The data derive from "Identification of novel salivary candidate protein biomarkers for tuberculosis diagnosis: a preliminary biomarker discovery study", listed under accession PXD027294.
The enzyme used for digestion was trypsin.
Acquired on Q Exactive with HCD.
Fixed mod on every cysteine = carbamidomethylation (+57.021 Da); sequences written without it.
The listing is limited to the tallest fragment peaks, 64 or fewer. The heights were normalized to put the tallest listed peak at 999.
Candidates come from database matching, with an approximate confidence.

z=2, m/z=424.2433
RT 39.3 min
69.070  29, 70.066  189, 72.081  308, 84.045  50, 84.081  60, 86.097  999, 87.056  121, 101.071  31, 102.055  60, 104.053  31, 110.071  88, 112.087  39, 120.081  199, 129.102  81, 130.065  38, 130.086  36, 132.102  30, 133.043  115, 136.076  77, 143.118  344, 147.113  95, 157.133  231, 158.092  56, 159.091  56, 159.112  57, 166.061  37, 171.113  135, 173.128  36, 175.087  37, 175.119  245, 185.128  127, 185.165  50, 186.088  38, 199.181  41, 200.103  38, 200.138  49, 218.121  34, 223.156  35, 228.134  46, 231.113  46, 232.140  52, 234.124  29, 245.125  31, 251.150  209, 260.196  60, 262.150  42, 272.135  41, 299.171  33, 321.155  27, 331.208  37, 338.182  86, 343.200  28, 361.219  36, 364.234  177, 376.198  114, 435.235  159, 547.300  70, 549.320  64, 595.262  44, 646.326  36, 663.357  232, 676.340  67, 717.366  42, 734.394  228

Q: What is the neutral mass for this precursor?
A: 846.472 Da, which is the difference m/z − 1.00728 multiplied by 2.

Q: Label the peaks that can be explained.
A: y1 +R 175.119, y4 +LFN 549.320, y5 +N 663.357, y6 +A 734.394, b2 +IA 185.128, b3 +N 299.171, y1-NH3 158.092, y2-NH3 272.135, y5-NH3 646.326, y6-NH3 717.366, a2 157.133, imm. L/I 86.097, imm. N 87.056, imm. R-NH3 112.087, imm. F 120.081

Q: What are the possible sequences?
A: IANLFNR
How sure: 0.90

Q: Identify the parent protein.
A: Plastin-2 (LCP1, P13796), residues 367 to 373.